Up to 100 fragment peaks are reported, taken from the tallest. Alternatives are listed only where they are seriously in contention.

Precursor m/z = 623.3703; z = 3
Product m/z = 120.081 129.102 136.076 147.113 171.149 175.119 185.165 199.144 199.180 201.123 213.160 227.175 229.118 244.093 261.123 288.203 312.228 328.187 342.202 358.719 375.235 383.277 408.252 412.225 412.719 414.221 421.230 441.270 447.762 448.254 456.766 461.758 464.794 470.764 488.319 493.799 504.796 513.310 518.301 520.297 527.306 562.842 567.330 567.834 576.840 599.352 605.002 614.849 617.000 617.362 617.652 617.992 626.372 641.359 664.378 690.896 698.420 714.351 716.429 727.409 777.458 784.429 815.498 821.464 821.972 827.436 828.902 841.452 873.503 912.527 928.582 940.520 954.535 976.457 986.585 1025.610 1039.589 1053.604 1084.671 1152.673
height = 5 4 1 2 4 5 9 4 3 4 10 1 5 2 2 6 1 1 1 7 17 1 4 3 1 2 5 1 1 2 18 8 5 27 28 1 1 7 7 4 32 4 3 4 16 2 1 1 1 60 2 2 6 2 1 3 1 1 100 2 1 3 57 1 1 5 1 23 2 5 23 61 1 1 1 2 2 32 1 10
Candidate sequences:
1) LLRDQTGGVLVVELSLR - high, 99%
Mods: none; Molecular formula: C82H146N24O25; Monoisotopic mass: 1867.0891 Da; Explained intensity: 88%; Observed mass: 1867.089 Da; Residues the ladder does not order: D4-T6
Annotated peaks: 171.149 VV-CO internal, 175.119 y_1, 185.165 VL-CO internal, 199.144 VV internal, 199.180 a_2, 201.123 LS internal, 213.160 VL internal, 227.175 b_2, 229.118 VE internal, 244.093 DQ internal, 288.203 y_2, 312.228 VLV internal, 328.187 VVE internal, 342.202 VEL internal, 358.719 y_6 2+, 375.235 y_3, 383.277 b_3, 408.252 y_7 2+, 412.225 b_8-H2O 2+, 412.719 b_8-NH3 2+, 421.230 b_8 2+, 441.270 LVVE internal, 461.758 b_9-H2O 2+, 464.794 y_8 2+, 470.764 b_9 2+, 488.319 y_4, 518.301 b_10-H2O 2+, 527.306 b_10 2+, 562.842 y_11-NH3 2+, 567.834 b_11-H2O 2+, 576.840 b_11 2+, 599.352 y_5-H2O, 617.362 y_5, 690.896 b_13 2+, 698.420 y_6-H2O, 716.429 y_6, 727.409 b_6, 784.429 b_7, 815.498 y_7, 821.464 y_15 2+, 821.972 y_15 2+ isotope, 841.452 b_8, 912.527 a_9, 928.582 y_8, 940.520 b_9, 1025.610 a_10, 1053.604 b_10, 1084.671 y_10, 1152.673 b_11

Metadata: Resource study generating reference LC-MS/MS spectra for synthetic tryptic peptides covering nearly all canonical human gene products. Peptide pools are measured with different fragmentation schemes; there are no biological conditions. The sample: run type: standard. How were the ions fragmented? By HCD. Material: synthetic peptides.